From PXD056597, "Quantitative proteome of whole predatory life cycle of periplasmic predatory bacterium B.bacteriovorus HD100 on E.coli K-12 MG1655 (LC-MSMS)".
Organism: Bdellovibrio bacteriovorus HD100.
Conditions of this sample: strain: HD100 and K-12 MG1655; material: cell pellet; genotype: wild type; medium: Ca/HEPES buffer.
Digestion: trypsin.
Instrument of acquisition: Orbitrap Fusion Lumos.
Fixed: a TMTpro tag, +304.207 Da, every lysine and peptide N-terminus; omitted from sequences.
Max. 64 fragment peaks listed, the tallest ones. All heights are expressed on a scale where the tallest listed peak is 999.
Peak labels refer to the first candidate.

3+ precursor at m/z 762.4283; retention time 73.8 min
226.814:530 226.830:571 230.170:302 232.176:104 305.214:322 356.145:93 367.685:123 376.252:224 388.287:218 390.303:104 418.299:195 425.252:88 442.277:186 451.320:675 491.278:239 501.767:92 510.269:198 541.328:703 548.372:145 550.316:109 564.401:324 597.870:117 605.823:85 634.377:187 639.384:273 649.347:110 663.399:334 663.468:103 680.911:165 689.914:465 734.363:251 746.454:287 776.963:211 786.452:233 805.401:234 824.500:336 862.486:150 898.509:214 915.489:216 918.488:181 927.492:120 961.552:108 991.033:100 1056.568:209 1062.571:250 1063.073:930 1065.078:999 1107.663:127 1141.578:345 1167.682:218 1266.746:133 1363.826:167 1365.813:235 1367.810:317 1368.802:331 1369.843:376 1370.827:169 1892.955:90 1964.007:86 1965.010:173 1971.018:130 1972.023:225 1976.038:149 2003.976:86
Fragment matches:
* 451.32 = y1 +K
* 1167.68 = y7
* 1266.75 = y8 +V
* 376.25 = b1 +A
* 491.28 = b2 +D
* 734.36 = b4 +QD
* 805.40 = b5 +A
* 918.49 = b6 +I
* 305.21 = cleaved tag
Assignment: ADQDAITVFAENVRK, probability 99%
Elemental formula: C88[13C]14H167N23[15N]4O31; Matched intensity: 16%; Cleavages seen: 8 of 14; Precursor neutral mass: 2284.263 Da; Stretches of unproven order: Q3-D4, F9-R14
Another precursor seems to contribute: ITDVEVLK, 2+, precursor 762.98. Ions: y2 564.40, b3 634.38, y3 663.47, b5 862.49, b6 961.55, y7 1107.66